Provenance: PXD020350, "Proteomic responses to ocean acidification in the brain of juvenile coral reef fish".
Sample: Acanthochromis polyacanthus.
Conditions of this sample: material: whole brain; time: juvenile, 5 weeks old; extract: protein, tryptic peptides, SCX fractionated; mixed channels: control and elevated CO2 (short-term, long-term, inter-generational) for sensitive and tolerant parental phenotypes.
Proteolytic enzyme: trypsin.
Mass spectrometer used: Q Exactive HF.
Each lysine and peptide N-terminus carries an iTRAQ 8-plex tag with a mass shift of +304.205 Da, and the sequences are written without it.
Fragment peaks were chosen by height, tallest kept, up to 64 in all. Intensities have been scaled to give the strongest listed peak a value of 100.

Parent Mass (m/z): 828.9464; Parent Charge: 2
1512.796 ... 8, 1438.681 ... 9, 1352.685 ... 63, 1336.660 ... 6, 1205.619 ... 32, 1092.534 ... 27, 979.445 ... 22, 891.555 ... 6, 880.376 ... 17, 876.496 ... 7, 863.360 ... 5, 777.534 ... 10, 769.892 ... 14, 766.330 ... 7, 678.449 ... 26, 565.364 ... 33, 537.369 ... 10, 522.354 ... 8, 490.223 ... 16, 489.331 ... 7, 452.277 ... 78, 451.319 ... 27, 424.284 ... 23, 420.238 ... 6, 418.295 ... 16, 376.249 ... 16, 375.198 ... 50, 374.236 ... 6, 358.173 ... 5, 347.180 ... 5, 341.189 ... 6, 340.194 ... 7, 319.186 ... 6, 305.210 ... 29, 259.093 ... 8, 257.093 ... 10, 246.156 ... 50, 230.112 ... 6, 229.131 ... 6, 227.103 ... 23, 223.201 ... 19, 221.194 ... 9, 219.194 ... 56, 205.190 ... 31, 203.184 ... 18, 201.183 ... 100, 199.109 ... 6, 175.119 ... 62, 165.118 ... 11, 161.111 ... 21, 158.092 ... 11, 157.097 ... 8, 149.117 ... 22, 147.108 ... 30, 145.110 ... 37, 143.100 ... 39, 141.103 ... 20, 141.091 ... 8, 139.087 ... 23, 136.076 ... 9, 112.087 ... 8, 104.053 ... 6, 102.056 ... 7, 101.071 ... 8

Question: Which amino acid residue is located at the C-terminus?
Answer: Residue: arginine (R).

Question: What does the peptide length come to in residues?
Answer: 11 residues in total.

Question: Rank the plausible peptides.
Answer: FLLVNFEDEAR
Confidence: 99%

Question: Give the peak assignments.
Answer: y1 at 175.12; y2 at 246.16; y3 at 375.20; y4 at 490.22; y6 at 766.33; y7 at 880.38; y8 at 979.45; y9 at 1092.53; y10 at 1205.62; b1 at 452.28; b2 at 565.36; b3 at 678.45; b5 at 891.56; y1-NH3 at 158.09; y2-NH3 at 229.13; y3-NH3 at 358.17; y7-NH3 at 863.36; a1 at 424.28; a2 at 537.37; imm. E at 102.06; imm. R-NH3 at 112.09; cleaved tag at 305.21

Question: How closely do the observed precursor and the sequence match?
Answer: Taking 828.9486 as the calculated m/z, the error equals -2.6 ppm.

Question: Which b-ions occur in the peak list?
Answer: b1, b2, b3 and b5.